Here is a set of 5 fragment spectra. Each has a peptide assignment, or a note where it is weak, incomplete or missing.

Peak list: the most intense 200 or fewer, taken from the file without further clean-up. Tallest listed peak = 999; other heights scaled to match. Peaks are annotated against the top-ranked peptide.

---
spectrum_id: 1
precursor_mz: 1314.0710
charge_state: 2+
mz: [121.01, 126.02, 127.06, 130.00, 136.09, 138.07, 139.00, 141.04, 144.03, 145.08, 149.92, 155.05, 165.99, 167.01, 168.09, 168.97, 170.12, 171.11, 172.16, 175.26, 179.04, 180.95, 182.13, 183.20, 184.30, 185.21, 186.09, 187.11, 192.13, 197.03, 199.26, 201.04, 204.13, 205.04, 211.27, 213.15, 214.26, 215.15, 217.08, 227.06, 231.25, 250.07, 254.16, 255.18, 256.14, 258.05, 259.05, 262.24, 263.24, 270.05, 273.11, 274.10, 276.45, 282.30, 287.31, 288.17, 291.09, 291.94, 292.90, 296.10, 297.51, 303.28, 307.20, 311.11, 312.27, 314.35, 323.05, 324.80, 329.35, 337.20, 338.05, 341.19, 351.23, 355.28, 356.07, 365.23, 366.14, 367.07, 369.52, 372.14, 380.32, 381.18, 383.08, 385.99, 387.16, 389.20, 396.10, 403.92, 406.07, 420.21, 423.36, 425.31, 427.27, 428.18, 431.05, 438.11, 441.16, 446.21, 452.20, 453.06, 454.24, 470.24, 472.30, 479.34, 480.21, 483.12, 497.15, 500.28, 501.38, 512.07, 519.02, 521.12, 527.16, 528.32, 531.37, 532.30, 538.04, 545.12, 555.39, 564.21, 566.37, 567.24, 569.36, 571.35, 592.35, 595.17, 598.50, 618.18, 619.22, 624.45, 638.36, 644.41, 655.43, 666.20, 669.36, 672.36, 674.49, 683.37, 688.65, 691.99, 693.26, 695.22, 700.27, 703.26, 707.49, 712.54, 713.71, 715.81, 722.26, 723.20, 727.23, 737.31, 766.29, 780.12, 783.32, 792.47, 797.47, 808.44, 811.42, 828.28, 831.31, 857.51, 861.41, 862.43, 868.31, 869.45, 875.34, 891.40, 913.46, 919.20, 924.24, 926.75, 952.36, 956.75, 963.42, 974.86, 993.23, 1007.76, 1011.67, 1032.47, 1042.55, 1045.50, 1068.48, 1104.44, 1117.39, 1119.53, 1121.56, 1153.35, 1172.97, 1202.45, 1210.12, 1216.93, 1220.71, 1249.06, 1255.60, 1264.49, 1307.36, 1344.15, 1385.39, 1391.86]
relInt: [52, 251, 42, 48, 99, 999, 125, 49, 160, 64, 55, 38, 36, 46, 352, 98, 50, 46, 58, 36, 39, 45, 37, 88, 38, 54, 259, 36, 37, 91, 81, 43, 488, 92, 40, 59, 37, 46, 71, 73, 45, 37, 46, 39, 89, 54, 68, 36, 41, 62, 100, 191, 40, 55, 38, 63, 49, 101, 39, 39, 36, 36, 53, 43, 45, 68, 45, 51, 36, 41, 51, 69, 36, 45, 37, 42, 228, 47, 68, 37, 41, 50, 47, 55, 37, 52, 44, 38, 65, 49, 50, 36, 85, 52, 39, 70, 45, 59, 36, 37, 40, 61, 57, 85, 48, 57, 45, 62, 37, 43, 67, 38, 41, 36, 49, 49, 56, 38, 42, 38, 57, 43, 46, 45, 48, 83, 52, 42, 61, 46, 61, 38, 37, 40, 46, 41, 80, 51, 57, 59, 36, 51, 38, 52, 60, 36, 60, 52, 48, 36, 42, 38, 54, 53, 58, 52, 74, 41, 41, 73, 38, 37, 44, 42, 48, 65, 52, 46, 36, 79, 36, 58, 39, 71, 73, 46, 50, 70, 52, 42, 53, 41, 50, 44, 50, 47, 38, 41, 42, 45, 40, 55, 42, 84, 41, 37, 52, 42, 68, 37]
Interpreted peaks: nothing assigned
Hits: unassigned

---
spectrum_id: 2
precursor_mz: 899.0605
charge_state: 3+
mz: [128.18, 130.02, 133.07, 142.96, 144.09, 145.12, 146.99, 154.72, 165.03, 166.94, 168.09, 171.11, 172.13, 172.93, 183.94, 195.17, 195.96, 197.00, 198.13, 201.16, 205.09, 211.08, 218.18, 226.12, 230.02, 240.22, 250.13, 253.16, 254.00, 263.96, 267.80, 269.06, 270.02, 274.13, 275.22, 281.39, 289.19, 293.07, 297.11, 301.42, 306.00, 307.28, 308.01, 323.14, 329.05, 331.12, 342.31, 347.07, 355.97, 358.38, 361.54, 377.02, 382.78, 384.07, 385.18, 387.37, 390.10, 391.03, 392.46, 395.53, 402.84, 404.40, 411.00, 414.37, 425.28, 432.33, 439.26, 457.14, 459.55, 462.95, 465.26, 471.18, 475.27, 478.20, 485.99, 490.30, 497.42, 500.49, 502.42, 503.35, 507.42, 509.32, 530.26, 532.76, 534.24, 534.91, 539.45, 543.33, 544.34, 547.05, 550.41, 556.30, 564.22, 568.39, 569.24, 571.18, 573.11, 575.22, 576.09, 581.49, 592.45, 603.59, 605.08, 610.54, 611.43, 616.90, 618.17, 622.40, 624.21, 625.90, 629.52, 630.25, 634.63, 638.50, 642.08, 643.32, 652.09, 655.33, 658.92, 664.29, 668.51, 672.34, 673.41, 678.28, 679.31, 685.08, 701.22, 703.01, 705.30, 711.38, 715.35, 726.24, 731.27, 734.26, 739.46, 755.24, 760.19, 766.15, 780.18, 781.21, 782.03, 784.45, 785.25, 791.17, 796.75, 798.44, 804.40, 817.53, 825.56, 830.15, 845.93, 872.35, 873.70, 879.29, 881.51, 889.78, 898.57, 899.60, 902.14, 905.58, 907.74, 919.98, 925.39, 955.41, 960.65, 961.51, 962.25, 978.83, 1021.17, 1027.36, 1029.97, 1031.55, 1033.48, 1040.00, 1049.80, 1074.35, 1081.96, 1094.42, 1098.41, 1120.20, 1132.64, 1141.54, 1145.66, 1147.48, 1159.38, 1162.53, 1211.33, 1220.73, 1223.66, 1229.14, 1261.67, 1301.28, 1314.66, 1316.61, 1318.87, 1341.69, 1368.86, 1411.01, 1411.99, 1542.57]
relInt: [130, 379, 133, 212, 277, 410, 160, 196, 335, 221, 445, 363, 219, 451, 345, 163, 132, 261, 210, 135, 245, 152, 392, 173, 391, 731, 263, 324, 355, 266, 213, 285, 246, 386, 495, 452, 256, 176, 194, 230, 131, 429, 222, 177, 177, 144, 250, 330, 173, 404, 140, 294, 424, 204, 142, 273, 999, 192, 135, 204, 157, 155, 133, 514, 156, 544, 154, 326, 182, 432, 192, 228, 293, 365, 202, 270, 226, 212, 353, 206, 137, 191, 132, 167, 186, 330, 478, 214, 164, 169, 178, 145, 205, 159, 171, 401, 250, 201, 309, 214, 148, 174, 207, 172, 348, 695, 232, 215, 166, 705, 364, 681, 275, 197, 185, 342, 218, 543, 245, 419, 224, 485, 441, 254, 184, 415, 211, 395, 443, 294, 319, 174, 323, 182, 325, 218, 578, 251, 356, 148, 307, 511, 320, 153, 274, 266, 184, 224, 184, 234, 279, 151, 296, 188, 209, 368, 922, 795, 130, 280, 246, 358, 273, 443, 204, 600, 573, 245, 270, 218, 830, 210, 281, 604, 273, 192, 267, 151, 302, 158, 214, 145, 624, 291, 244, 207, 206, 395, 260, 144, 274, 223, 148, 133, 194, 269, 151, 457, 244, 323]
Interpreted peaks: nothing assigned
Hits: no peptide assigned

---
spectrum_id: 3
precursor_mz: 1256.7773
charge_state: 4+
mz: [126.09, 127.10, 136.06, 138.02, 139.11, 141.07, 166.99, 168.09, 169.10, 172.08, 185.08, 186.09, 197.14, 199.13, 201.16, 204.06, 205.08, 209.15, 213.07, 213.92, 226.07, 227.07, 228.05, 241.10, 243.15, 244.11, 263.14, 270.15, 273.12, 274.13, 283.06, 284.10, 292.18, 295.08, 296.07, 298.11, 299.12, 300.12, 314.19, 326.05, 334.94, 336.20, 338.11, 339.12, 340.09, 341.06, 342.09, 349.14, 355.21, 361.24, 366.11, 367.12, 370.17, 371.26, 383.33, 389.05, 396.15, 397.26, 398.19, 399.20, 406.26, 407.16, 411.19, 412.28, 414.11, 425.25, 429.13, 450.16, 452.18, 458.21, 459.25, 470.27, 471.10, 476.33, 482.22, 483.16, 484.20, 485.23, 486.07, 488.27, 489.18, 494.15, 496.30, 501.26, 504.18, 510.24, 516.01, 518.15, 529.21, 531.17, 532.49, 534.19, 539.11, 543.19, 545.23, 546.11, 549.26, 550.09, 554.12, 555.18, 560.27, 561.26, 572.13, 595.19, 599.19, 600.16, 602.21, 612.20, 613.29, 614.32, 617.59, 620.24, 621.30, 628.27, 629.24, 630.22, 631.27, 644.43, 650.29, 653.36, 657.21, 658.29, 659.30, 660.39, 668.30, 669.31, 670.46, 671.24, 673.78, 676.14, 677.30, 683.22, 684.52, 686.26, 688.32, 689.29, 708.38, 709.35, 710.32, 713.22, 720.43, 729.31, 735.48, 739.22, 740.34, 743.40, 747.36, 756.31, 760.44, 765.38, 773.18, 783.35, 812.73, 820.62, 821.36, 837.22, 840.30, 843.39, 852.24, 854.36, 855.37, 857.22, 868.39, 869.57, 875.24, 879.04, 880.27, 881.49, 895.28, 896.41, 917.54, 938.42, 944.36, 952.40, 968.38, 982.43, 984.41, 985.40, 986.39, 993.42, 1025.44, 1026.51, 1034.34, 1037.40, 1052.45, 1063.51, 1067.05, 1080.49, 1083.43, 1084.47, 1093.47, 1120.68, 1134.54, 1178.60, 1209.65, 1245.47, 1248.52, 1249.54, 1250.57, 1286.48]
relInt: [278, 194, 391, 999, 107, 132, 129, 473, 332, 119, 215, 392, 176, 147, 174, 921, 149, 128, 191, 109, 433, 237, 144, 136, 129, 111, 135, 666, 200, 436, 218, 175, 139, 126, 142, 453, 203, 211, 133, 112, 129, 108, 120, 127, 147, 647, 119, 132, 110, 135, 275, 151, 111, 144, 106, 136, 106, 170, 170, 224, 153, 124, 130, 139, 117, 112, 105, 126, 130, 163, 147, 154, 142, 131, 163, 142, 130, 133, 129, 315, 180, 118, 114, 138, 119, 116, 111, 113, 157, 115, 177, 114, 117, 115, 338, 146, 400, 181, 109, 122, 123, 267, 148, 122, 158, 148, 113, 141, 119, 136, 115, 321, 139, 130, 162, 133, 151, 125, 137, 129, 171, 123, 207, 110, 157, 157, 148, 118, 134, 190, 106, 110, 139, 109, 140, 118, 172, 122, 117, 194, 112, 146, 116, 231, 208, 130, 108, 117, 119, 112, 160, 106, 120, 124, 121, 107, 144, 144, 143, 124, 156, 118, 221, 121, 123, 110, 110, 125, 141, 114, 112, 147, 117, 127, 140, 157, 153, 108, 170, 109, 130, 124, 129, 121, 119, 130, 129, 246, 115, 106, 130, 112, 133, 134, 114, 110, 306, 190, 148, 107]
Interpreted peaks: nothing assigned
Hits: no confident match

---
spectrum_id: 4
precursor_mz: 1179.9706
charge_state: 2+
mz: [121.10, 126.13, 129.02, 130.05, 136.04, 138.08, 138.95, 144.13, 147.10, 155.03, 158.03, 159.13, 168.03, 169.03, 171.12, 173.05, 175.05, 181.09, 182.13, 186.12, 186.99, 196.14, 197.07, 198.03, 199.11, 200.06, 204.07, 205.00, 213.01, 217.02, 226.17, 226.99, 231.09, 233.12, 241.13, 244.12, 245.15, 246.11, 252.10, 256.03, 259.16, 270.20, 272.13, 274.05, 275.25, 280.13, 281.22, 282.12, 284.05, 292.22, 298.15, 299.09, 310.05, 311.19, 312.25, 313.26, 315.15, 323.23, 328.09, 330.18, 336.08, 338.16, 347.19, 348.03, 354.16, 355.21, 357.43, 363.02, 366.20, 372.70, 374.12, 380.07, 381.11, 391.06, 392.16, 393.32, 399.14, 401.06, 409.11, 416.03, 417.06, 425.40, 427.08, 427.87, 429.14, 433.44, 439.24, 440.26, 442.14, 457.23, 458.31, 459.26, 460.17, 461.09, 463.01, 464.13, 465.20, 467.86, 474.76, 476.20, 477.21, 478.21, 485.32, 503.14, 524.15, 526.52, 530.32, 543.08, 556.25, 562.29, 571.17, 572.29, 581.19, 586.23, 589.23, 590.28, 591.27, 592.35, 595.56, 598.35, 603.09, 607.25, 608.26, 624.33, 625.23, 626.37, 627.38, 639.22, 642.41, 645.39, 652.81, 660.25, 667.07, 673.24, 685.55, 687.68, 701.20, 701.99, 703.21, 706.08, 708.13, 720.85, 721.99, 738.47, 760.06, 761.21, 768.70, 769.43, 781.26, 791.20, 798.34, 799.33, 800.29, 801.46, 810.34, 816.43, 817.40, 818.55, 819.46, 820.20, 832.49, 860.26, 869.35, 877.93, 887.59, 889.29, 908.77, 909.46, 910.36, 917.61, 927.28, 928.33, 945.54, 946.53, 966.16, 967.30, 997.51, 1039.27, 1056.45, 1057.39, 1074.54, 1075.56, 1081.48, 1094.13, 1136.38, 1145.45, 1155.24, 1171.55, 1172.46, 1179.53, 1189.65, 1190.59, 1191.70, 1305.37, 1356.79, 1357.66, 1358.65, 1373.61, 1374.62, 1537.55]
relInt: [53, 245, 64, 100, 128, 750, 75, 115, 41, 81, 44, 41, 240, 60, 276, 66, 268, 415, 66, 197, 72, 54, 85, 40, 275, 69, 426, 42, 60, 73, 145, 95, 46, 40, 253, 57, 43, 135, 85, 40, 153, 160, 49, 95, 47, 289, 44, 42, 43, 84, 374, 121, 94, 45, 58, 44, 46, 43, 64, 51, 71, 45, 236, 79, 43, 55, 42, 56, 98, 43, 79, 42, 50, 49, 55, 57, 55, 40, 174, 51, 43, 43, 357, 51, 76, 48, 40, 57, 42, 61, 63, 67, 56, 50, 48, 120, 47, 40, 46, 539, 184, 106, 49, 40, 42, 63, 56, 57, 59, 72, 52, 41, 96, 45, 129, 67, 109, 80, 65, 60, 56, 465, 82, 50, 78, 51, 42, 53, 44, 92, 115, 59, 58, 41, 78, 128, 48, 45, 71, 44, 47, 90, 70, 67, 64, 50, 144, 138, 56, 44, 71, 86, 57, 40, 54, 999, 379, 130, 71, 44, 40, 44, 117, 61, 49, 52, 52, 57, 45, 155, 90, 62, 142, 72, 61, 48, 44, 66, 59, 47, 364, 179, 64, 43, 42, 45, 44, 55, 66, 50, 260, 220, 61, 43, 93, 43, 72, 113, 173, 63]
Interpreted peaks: nothing assigned
Hits: no peptide assigned

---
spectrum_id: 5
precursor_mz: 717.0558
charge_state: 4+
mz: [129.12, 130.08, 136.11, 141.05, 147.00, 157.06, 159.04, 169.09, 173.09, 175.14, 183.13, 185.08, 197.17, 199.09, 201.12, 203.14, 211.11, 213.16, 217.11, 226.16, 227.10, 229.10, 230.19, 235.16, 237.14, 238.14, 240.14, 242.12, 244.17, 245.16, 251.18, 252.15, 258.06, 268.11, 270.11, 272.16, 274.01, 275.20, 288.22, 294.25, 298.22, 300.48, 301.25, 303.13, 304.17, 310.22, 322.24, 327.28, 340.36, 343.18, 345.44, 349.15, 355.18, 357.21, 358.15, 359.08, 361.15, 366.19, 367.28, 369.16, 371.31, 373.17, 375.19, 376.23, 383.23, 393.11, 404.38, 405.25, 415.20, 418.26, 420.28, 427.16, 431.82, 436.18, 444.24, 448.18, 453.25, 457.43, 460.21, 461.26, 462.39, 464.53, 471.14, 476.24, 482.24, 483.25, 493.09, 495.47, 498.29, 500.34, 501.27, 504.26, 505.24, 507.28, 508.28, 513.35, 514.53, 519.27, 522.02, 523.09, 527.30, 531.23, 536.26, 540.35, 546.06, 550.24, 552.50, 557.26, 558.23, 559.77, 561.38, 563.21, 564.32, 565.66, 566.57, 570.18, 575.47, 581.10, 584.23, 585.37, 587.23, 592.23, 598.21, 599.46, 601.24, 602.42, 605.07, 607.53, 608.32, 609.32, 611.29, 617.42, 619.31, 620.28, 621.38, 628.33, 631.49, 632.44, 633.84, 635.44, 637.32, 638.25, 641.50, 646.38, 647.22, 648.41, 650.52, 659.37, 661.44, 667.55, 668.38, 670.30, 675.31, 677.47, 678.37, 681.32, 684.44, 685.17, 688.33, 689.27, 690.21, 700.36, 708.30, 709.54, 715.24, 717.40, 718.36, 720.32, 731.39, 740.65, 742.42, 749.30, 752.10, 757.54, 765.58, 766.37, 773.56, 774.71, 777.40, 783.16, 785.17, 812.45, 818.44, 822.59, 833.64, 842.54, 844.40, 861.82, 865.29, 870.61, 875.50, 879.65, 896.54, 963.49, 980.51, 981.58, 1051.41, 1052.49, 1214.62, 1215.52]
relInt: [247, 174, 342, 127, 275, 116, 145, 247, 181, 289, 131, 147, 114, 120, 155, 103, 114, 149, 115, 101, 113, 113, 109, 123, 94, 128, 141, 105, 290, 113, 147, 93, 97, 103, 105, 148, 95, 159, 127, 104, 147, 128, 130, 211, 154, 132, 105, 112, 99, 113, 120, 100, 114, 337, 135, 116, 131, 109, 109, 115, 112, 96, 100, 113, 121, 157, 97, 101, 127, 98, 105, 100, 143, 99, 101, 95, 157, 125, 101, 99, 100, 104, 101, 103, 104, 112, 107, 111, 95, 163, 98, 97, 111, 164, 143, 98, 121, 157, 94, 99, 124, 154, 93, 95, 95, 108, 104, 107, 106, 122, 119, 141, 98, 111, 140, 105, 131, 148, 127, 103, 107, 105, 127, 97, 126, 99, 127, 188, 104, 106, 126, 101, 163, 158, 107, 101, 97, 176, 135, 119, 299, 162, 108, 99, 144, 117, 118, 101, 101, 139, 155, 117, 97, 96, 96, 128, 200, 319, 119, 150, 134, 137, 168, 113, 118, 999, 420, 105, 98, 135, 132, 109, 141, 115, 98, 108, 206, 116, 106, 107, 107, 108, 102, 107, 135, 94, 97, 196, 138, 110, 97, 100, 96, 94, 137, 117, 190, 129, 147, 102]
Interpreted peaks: 136.11 (imm Y), 637.32 (y5), 175.14 (y1 or b2), 147.00 (a2), 1051.41 (y9), 500.34 (y4), 638.25 (y5+i), 393.11 (b4), 1214.62 (y10), 647.22 (b6), 980.51 (y8), 1052.49 (y9+i), 1215.52 (y10+i), 375.19 (b4-H2O), 646.38 (b7-H3PO4), 963.49 (y8-NH3)
Hits:
1. SSM[+15.9949]ASS[+79.9663]PISSISADSFYADIDHHTSR [20%]
2. SSM[+15.9949]ASSPISS[+79.9663]ISADSFYADIDHHTSR [20%]
3. SSM[+15.9949]ASSPIS[+79.9663]SISADSFYADIDHHTSR [20%]
4. SSM[+15.9949]ASSPISSIS[+79.9663]ADSFYADIDHHTSR [15%]
The doubt is over which residue is modified.

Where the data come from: Sample origin: Mus musculus. Spectra from Orbitrap Fusion Lumos. Low-resolution MS/MS; allow 0.5 m/z on fragment masses.